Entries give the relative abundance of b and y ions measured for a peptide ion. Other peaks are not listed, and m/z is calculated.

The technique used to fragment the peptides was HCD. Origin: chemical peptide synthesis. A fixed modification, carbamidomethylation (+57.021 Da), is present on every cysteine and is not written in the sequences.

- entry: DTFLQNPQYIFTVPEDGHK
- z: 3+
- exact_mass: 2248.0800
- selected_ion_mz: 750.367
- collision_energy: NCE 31
147.113 : 4 <y1> | 217.082 : 13 <b2> | 284.172 : 4 <y2> | 341.193 : 11 <y3> | 341.661 : 11 <y6^2> | 364.150 : 23 <b3> | 391.196 : 2 <y7^2> | 456.220 : 10 <y4> | 477.234 : 8 <b4> | 515.254 : 1 <y9^2> |
585.263 : 3 <y5> | 605.293 : 3 <b5> | 682.315 : 100 <y6> | 717.357 : 2 <y12^2> | 719.336 : 7 <b6> | 765.883 : 10 <y13^2> | 781.384 : 14 <y7> | 816.389 : 1 <b7> | 822.904 : 3 <y14^2> | 882.432 : 23 <y8> |
944.447 : 4 <b8> | 1017.010 : 1 <y17^2> | 1029.500 : 34 <y9> | 1107.510 : 5 <b9> | 1142.584 : 14 <y10> | 1305.647 : 10 <y11> | 1433.706 : 1 <y12> | 1530.759 : 5 <y13>

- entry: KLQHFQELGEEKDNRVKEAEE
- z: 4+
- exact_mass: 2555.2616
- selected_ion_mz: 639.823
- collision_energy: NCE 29
148.060 : 100 <y1> | 277.103 : 3 <y2> | 391.719 : 12 <b6^2> | 456.240 : 14 <b7^2> | 487.749 : 31 <y8^2> | 507.304 : 8 <b4> | 512.782 : 10 <b8^2> | 549.272 : 22 <y14^3> | 618.315 : 10 <b15^3> | 673.831 : 5 <y11^2> |
729.682 : 6 <y18^3> | 738.352 : 4 <y12^2> | 760.729 : 6 <b19^3> | 766.863 : 42 <y13^2> | 791.897 : 17 <b13^2> | 803.743 : 12 <b20^3> | 810.063 : 13 <y20^3> | 823.405 : 19 <y14^2> | 887.926 : 15 <y15^2> | 1025.490 : 8 <y17^2> |
1089.517 : 21 <y9>

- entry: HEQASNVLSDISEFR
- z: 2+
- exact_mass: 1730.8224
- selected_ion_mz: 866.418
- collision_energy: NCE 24
175.119 : 10 <y1> | 267.109 : 100 <b2> | 322.187 : 29 <y2> | 395.167 : 30 <b3> | 466.204 : 26 <b4> | 538.262 : 12 <y4> | 553.237 : 8 <b5> | 651.346 : 51 <y5> | 667.279 : 12 <b6> | 766.348 : 43 <b7> |
797.889 : 15 <y14^2> | 853.405 : 42 <y7> | 879.432 : 16 <b8> | 966.489 : 60 <y8> | 1065.557 : 12 <y9> | 1081.491 : 14 <b10> | 1179.600 : 12 <y10> | 1266.632 : 41 <y11> | 1337.670 : 36 <y12> | 1465.728 : 66 <y13>

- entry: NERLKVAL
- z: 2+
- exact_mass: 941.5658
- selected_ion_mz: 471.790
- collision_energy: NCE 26
132.102 : 15 <y1> | 203.139 : 58 <y2> | 244.093 : 4 <b2> | 302.207 : 8 <y3> | 321.190 : 7 <b5^2> | 350.247 : 6 <y6^2> | 370.724 : 49 <b6^2> | 400.194 : 7 <b3> | 406.243 : 100 <b7^2> | 414.769 : 2 <y7^2> |
430.302 : 3 <y4> | 513.278 : 10 <b4> | 543.386 : 2 <y5> | 641.373 : 52 <b5> | 699.488 : 5 <y6> | 740.441 : 60 <b6> | 811.478 : 8 <b7> | 828.530 : 1 <y7>

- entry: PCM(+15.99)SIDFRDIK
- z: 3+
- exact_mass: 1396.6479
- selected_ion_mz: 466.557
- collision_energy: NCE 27
147.113 : 35 <y1> | 258.091 : 18 <b2> | 260.197 : 83 <y2> | 339.700 : 61 <y5^2> | 405.126 : 7 <b3> | 492.158 : 7 <b4> | 569.736 : 100 <b9^2> | 626.278 : 7 <b10^2> | 650.805 : 15 <y10^2> | 678.393 : 3 <y5> |
720.269 : 19 <b6> | 793.420 : 8 <y6> | 993.536 : 4 <y8>

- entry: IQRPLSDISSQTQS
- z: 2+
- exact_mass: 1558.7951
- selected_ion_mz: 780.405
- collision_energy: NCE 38
106.050 : 6 <y1> | 234.108 : 9 <y2> | 242.150 : 8 <b2> | 335.156 : 5 <y3> | 398.251 : 24 <b3> | 405.727 : 12 <b7^2> | 462.269 : 4 <b8^2> | 505.785 : 6 <b9^2> | 608.388 : 6 <b5> | 613.330 : 2 <b11^2> |
695.420 : 5 <b6> | 810.447 : 100 <b7> | 923.531 : 22 <b8> | 1010.563 : 20 <b9> | 1097.595 : 14 <b10> | 1225.654 : 12 <b11> | 1326.701 : 2 <b12>

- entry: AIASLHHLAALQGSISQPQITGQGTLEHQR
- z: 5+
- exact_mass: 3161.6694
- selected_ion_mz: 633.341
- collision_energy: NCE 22
147.417 : 1 <y3^3> | 175.119 : 1 <y1> | 185.128 : 2 <b2> | 256.166 : 1 <b3> | 303.178 : 1 <y2> | 343.198 : 1 <b4> | 376.191 : 1 <y10^3> | 409.572 : 2 <b12^3> | 413.886 : 1 <y11^3> | 420.720 : 1 <y7^2> |
422.245 : 1 <b8^2> | 428.579 : 1 <b13^3> | 440.236 : 2 <y3> | 457.589 : 4 <b14^3> | 457.764 : 1 <b9^2> | 484.749 : 1 <y8^2> | 488.923 : 70 <y13^3> | 493.283 : 3 <b10^2> | 495.284 : 2 <b15^3> | 513.260 : 6 <y9^2> |
524.295 : 9 <b16^3> | 531.609 : 1 <y14^3> | 549.825 : 3 <b11^2> | 560.620 : 1 <y15^3> | 563.784 : 14 <y10^2> | 566.981 : 1 <b17^3> | 569.279 : 1 <y4> | 598.315 : 1 <y16^3> | 599.332 : 1 <b18^3> | 613.854 : 7 <b12^2> |
620.326 : 14 <y11^2> | 642.018 : 1 <b19^3> | 642.365 : 9 <b13^2> | 679.713 : 1 <b20^3> | 682.363 : 1 <y5> | 684.355 : 5 <y12^2> | 685.881 : 26 <b14^2> | 689.019 : 1 <y19^3> | 713.395 : 1 <b21^3> | 730.399 : 1 <b7> |
732.881 : 100 <y13^2> | 742.423 : 8 <b15^2> | 783.411 : 1 <y6> | 785.939 : 6 <b16^2> | 796.911 : 2 <y14^2> | 840.427 : 8 <y15^2> | 840.432 : 8 <y7> | 843.484 : 1 <b8> | 849.968 : 13 <b17^2> | 896.969 : 1 <y16^2> |
914.521 : 1 <b9> | 962.524 : 1 <b19^2> | 968.995 : 1 <y18^2> | 985.558 : 1 <b10> | 1025.512 : 1 <y9> | 1098.642 : 1 <b11> | 1126.560 : 1 <y10> | 1226.700 : 1 <b12> | 1239.644 : 1 <y11>